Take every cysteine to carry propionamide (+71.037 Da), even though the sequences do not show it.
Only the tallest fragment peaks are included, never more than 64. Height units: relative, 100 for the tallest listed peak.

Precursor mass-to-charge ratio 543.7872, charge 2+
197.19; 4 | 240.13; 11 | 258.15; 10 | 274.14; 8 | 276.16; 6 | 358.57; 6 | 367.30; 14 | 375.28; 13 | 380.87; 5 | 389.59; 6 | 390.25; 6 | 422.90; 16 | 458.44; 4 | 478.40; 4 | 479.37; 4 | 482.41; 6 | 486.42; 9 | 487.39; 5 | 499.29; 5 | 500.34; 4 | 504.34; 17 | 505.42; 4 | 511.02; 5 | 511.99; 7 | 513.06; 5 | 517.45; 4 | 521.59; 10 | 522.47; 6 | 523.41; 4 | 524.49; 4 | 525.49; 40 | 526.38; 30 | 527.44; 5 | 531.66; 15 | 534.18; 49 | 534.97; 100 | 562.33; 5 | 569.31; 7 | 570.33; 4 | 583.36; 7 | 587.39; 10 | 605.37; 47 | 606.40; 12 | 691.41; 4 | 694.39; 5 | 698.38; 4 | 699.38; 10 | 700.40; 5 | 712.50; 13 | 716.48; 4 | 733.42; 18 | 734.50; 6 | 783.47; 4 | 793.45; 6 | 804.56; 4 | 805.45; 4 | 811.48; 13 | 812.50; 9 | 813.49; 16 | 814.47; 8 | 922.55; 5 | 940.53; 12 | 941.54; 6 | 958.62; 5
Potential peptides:
1. [Gln->pyro-Glu]-QIEKTEVEK - very high
Modified residues: cyclisation to pyroglutamate on the N-terminus; Explained intensity: 51%; Protein match: Hydroxylamine reductase (hcp, Q185V5); Location: 84-92; Residues whose order the peaks leave open: Q1-E3
Peak assignments:
197.19	a2
258.15	y2-H2O
276.16	y2
367.30	y6++
375.28	y3
422.90	y7-H2O++
482.41	b4
504.34	y4
505.42	y4 iso1
534.97	prec-H2O++
583.36	b5
587.39	y5-H2O
605.37	y5
606.40	y5 iso1
694.39	b6-H2O
712.50	b6
716.48	y6-NH3
733.42	y6
734.50	y6 iso1
783.47	a7
793.45	b7-H2O
811.48	b7
922.55	b8-H2O
940.53	b8
941.54	b8 iso1
958.62	y8-NH3

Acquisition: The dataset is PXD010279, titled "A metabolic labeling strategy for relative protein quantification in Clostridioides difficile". Organism of origin: Clostridioides difficile 630. The study establishes 15N metabolic labeling for relative protein quantification in Clostridioides difficile 630Δerm. Cytosolic proteomes of cells grown in complex medium (BHI) and two minimal media (CDMM, CDCM), harvested in late exponential and early stationary phase in biological triplicates, were spiked with a 15N-labelled heavy standard and compared with label-free quantification (NSAF, LFQ). The sample: strain: 630Δerm; material: cells; extract: cytosolic protein fraction; medium: brain heart infusion (BHI) complex medium; time: late exponential phase; internal standard: 15N-labelled cells grown on 15N-CDCM. Digested with trypsin. Spectra were recorded on LTQ Orbitrap Velos using CID fragmentation. Expect fragment mass errors of up to 0.5 m/z.